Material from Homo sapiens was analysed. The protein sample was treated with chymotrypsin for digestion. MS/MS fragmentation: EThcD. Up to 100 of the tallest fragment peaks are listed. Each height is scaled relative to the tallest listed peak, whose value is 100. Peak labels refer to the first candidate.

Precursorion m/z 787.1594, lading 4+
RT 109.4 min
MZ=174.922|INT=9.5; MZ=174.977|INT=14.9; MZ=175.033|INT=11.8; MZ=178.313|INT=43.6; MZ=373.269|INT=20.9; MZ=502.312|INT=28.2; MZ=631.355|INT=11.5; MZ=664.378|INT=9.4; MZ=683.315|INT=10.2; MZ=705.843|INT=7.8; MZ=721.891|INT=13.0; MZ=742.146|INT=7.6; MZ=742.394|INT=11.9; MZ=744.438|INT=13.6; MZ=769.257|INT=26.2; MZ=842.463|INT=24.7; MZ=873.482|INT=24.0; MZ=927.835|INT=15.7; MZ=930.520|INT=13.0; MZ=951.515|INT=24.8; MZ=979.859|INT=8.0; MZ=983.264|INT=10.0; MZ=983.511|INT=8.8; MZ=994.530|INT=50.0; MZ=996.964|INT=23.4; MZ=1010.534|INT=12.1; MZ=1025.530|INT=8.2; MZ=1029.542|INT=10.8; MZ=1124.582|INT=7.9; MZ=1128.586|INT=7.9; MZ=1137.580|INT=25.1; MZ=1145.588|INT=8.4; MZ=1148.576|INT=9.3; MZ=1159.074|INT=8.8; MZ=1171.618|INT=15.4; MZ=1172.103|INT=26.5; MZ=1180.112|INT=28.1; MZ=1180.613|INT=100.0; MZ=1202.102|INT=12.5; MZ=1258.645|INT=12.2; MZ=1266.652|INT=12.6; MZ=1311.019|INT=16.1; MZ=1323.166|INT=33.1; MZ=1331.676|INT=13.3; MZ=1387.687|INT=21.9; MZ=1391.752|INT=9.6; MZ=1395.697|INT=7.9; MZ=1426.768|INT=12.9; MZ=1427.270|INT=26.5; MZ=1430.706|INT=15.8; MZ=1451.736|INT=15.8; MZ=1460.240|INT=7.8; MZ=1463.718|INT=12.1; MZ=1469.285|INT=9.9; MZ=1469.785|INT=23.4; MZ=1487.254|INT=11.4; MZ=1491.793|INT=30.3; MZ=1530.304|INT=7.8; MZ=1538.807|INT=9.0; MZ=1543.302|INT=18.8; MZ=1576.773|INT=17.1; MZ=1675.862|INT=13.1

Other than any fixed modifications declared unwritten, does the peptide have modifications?
No, nothing to report.

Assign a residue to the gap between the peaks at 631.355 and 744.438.
Peak-to-peak difference 113.083; matches leucine or isoleucine (L/I), residue mass 113.084.

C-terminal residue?
Y, that is, tyrosine.

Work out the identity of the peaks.
ion	m/z
c3	373.269
c4	502.312
c5	631.355
c11^2	664.378
c12^2	721.891
c6	744.438
c14^2	842.463
c7	873.482
c24^3	927.835
c25^3	951.515
c26^3	994.530
z20^2	1137.580
y20^2	1145.588
z21^2	1202.102
z22^2	1258.645
y22^2	1266.652
z23^2	1323.166
z24^2	1387.687
y24^2	1395.697
c25^2	1426.768
c25^2 M+1	1427.270
z25^2	1451.736
z13	1463.718
z26^2	1487.254

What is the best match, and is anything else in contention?
RAKEELERQAVDQIKSQEQLAAELAEY
ID confidence: 0.99

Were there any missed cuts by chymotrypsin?
After L6, L20 and L24; 3 in total.